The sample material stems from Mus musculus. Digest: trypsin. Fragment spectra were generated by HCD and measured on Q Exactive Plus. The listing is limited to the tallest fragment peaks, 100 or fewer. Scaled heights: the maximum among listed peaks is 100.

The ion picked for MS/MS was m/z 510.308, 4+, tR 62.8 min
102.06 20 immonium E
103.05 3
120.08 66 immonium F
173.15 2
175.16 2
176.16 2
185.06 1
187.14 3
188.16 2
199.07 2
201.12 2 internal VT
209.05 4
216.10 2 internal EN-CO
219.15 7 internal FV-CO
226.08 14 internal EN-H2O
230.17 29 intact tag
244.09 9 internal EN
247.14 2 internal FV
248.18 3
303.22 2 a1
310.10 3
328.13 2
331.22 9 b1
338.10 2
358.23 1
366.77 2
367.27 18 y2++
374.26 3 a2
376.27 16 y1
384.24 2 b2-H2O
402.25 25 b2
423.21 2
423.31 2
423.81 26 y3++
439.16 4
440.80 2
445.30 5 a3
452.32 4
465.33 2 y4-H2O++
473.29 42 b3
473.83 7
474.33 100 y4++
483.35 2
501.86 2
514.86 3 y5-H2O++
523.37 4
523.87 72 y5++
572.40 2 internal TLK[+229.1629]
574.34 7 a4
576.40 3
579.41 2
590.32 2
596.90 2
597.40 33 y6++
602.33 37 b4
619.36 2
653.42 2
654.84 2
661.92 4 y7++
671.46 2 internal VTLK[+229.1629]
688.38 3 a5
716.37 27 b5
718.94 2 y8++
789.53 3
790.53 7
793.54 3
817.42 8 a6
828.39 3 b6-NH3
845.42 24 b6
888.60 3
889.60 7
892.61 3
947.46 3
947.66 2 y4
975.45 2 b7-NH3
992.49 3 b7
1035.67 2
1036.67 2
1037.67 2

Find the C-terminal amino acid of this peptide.
Lysine (K)

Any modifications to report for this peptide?
Yes, the following: a TMT 6/10/11-plex tag on the N-terminus, a TMT 6/10/11-plex tag on K11 and a TMT 6/10/11-plex tag on K12.

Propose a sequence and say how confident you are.
[+229.1629]-TAAENEFVTLK[+229.1629]K[+229.1629]
Posterior probability: 0.99
Other possibilities: -

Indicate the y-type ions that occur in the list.
y1, y2, y3, y4, y5, y6, y7 and y8.